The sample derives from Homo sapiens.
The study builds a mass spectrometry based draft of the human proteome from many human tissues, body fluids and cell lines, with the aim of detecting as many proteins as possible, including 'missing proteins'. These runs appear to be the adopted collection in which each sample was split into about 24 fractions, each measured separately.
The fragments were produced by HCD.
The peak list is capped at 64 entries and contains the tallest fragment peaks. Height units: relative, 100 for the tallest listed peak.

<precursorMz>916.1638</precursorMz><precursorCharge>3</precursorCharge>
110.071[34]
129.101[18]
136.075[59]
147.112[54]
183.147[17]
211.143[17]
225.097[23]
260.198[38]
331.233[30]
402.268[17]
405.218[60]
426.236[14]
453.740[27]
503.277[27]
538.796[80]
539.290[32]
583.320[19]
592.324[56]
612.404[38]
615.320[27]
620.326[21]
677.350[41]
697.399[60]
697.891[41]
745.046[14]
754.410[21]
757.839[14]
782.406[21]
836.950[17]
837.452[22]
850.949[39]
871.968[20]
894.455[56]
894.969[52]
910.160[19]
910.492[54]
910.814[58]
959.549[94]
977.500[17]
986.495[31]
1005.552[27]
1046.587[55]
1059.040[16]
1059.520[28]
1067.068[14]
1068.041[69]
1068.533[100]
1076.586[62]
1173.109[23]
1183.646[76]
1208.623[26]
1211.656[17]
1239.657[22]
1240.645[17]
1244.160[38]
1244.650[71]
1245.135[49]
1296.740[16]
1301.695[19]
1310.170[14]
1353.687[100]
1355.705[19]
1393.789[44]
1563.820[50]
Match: SSNVRAPPPVAYNPIHSPSYPLAALK, probability 0.99
Mass error: +3.4 ppm; Explained intensity: 79%; Bond coverage: 17 of 25; From protein: Synaptopodin-2 (SYNPO2, Q9UMS6); Residues: 914-939; Observed mass: 2745.470 Da
Matched peaks: 110.071: Imm-H; 129.101: y1-H2O; 136.075: Imm-Y; 147.112: y1; 183.147: int(PI-CO); 211.143: int(PI); 225.097: int(HS); 260.198: y2; 331.233: y3; 402.268: y4; 405.218: b8 2+; 453.740: b9 2+; 503.277: b10 2+; 538.796: b11 2+; 583.320: y11-H2O 2+; 592.324: y11 2+; 612.404: y6; 615.320: b6; 620.326: b12 2+; 677.350: b13 2+; 697.399: y13 2+; 754.410: y14 2+; 782.406: b15 2+; 850.949: b16 2+; 894.455: b17 2+; 910.160: precursor-H2O 3+; 910.492: precursor-NH3 3+; 959.549: y9; 977.500: b19-H2O 2+; 986.495: b19 2+; 1005.552: b10; 1046.587: y10; 1059.040: b20-H2O 2+; 1059.520: b20-NH3 2+; 1068.041: b20 2+; 1068.533: b20 2+ 13C; 1076.586: b11; 1173.109: b22 2+; 1183.646: y11; 1208.623: b23 2+; 1211.656: a12; 1239.657: b12; 1244.160: b24 2+; 1296.740: y12; 1353.687: b13; 1393.789: y13; 1563.820: b15